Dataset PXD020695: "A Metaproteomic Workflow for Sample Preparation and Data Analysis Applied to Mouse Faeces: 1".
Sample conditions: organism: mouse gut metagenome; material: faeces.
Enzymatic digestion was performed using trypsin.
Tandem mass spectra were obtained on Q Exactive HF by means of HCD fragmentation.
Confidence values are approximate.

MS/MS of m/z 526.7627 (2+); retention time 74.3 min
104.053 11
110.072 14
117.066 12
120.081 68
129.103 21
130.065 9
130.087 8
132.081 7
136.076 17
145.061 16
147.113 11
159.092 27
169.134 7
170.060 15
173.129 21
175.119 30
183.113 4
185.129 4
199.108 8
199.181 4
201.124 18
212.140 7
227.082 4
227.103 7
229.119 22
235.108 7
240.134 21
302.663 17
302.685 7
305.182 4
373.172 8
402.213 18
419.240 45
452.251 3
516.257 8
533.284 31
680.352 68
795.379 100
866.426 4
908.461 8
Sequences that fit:
#1 GSIDFNPFR (near certain)
Bonds covered: 6 of 8 | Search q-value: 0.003 | Precursor neutral mass: 1051.511 Da | Order not shown by the fragments: G1-S2, P7-F8
Ion assignments:
104.053 11 none
110.072 14 none
117.066 12 a2
120.081 68 imm F
129.103 21 none
130.065 9 none
130.087 8 none
132.081 7 none
136.076 17 none
145.061 16 b2
147.113 11 none
159.092 27 none
169.134 7 none
170.060 15 none
173.129 21 int. SI-CO
175.119 30 y1
183.113 4 int. SI-H2O
185.129 4 none
199.108 8 none
199.181 4 none
201.124 18 int. SI
212.140 7 none
227.082 4 none
227.103 7 none
229.119 22 int. ID
235.108 7 none
240.134 21 b3-H2O
302.663 17 none
302.685 7 none
305.182 4 none
373.172 8 b4
402.213 18 y3-NH3
419.240 45 y3
452.251 3 none
516.257 8 y4-NH3
533.284 31 y4
680.352 68 y5
795.379 100 y6
866.426 4 none
908.461 8 y7